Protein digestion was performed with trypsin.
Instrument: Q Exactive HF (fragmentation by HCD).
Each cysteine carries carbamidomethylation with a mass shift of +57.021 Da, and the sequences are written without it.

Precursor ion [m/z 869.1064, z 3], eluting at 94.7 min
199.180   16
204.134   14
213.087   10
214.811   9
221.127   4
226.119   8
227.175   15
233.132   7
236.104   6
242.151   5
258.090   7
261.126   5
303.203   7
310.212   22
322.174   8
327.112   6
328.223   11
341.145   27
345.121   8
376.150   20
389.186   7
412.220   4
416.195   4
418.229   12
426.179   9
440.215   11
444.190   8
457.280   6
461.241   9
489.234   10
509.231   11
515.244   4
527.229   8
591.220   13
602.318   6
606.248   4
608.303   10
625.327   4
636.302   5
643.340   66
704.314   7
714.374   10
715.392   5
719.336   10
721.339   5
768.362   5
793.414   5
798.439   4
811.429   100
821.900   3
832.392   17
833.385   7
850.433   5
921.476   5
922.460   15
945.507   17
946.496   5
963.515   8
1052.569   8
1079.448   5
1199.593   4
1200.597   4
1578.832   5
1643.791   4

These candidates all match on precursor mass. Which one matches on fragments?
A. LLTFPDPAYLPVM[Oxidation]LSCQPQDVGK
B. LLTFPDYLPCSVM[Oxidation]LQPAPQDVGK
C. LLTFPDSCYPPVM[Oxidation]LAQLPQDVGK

B fits best.

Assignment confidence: 98%
Identified fragments: y2 (204.134), y3 (303.203), y4 (418.229), y6 (643.340), y6++ (322.174), y7 (714.374), y8 (811.429), y10 (1052.569), y15++ (821.900), b2 (227.175), b3 (328.223), b7 (850.433), b8 (963.515), y6-H2O (625.327), y8-H2O (793.414), y9-H2O (921.476), y9-NH3 (922.460), y9-H2O++ (461.241), b3-H2O (310.212), b4-H2O (457.280), b8-H2O (945.507), a2 (199.180), internal PD (213.087), internal QP (226.119), internal M[Oxidation]L-CO (233.132), internal LQ (242.151), internal PC (258.090), internal M[Oxidation]L (261.126), internal PCS-H2O (327.112), internal PQD (341.145), internal PCS (345.121), internal PDY (376.150), internal M[Oxidation]LQ (389.186), internal PQDV (440.215), internal PCSV (444.190), internal PDYL (489.234), internal PAPQD (509.231), internal PAPQDV (608.303), internal PCSVM[Oxidation]L (704.314)